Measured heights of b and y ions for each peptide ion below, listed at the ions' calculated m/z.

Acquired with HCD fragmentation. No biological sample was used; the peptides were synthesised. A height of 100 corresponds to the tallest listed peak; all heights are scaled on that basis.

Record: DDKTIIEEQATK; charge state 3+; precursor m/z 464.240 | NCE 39
147.1128	89	y1
231.0612	12	b2
248.1605	100	y2
319.1976	81	y3
359.1561	57	b3
447.2562	28	y4
460.2038	99	b4
573.2878	55	b5
576.2988	49	y5
686.3719	9	b6
705.3414	75	y6
818.4254	7	y7

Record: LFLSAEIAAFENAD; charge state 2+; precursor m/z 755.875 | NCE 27
134.0448	47	y1
205.0819	62	y2
261.1598	100	b2
319.1248	22	y3
374.2438	28	b3
448.1674	38	y4
595.2358	44	y5
661.3555	41	b6
737.3101	44	y7
774.4396	31	b7
845.4767	41	b8
916.5139	53	b9

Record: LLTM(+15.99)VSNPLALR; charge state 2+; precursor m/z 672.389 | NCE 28
175.1190	21	y1
227.1754	54	b2
288.2030	72	y2
328.2231	21	b3
359.2401	20	y3
472.3242	100	y4
475.2585	17	b4
508.7815	8	y9^2
559.3054	32	y10^2
569.3770	57	y5
574.3269	11	b5
615.8474	2	y11^2
661.3589	12	b6
683.4199	22	y6
770.4519	85	y7
775.4019	12	b7
869.5203	49	y8
872.4546	11	b8
1016.5557	49	y9
1117.6034	28	y10
1230.6875	16	y11

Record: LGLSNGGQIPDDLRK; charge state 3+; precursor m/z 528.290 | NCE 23
171.1128	15	b2
284.1969	8	b3
371.2289	2	b4
372.2060	35	y6^2
416.2980	2	y3
428.7480	2	y7^2
521.2880	8	y9^2
549.7988	15	y10^2
606.8202	32	y11^2
646.3519	2	y5
650.3362	98	y12^2
706.8782	40	y13^2
727.3734	22	b8
735.3890	100	y14^2
743.4046	52	y6
840.4574	5	b9
856.4887	2	y7